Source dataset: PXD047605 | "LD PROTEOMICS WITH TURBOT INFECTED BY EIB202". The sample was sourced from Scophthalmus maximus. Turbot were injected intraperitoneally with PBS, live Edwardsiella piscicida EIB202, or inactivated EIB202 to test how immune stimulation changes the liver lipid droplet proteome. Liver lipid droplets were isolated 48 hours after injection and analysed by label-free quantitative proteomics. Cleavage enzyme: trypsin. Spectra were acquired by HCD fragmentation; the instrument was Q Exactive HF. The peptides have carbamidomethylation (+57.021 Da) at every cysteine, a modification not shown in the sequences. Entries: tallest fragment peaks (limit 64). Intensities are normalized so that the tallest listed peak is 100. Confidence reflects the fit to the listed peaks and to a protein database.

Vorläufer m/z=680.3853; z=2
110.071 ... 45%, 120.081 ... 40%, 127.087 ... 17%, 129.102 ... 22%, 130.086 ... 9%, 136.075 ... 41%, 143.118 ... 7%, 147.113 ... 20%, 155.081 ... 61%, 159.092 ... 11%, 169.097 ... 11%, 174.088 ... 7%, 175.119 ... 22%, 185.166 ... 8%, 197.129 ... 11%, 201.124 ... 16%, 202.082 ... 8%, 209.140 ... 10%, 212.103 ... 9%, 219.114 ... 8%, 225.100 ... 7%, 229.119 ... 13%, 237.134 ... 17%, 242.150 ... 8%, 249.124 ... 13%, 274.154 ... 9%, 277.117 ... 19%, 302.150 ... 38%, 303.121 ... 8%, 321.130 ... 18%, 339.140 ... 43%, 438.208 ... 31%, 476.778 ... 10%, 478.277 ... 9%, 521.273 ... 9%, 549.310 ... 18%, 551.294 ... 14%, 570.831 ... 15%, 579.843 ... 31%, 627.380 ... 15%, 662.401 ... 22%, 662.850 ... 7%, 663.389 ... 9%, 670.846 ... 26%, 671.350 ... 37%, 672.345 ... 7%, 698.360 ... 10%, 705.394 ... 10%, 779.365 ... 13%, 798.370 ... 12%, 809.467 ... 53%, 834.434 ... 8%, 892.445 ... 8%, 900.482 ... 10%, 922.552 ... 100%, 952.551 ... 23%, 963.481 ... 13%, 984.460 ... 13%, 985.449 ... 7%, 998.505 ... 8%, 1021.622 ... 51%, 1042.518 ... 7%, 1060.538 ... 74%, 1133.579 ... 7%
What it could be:
  NSHVLFLAGVFR 0.90
Monoisotopic mass: 1358.7459 Da | Bonds covered: 8 of 11 | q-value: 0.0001 | Precursor neutral mass: 1358.756 Da | Stretches of unproven order: N1-S2, G9-F11
Fragment ions:
- 110.071: imm(H)
- 120.081: imm(F)
- 174.088: a2
- 175.119: y1
- 202.082: b2
- 209.140: internal HV-CO
- 225.100: internal SH
- 237.134: internal HV
- 242.150: internal LAG
- 321.130: b3-H2O
- 339.140: b3
- 438.208: b4
- 478.277: y4
- 549.310: y5
- 551.294: b5
- 579.843: y10++
- 662.401: y6
- 698.360: b6
- 809.467: y7
- 922.552: y8
- 1021.622: y9